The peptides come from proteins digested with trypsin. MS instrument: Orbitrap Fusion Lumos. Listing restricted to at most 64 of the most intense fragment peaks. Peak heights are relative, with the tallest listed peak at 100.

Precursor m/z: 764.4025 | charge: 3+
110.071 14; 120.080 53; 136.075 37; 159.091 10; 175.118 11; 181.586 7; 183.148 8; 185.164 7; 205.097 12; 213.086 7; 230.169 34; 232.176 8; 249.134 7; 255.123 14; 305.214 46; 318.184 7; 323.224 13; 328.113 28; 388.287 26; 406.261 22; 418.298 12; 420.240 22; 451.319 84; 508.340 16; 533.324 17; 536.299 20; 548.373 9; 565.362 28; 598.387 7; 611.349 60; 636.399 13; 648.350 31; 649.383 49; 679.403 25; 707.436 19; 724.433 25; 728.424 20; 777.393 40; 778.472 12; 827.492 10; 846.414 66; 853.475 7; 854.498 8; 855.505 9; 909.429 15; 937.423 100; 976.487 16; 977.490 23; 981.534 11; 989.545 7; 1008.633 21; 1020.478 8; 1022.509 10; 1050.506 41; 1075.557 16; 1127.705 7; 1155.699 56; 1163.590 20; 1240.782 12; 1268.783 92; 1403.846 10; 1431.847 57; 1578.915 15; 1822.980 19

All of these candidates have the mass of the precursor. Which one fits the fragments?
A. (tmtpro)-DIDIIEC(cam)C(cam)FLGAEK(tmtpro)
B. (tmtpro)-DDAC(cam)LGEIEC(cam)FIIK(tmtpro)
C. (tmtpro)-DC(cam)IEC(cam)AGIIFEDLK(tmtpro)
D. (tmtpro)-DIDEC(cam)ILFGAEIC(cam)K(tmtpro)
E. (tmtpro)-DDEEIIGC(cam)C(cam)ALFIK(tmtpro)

It's D: (tmtpro)-DIDEC(cam)ILFGAEIC(cam)K(tmtpro). In terms of matched b and y ions, the counts are 5 for A, 2 for B, 2 for C, 12 for D and 2 for E.

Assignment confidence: very strong, 99%
Marked peaks: 451.319 y1 +K(tmtpro), 611.349 y2 +C(cam), 724.433 y3 +I, 853.475 y4 +E, 981.534 y6 +GA, 420.240 b1 +(tmtpro)-D, 533.324 b2 +I, 648.350 b3 +D, 777.393 b4 +E, 937.423 b5 +C(cam), 1050.506 b6 +I, 1163.590 b7 +L, 909.429 a5, 1022.509 a6, 120.080 Imm-F, 305.214 cleaved tag
Likely also present: (tmtpro)-K(tmtpro)DGVFLYFEDNAGVIVNNK(tmtpro) (4+, m/z 764.43): 565.362 y2, 679.403 y3, 778.472 y4, 1008.633 b4, 1155.699 b5, 1268.783 b6, 1431.847 b7, 1578.915 b8, 1822.980 b10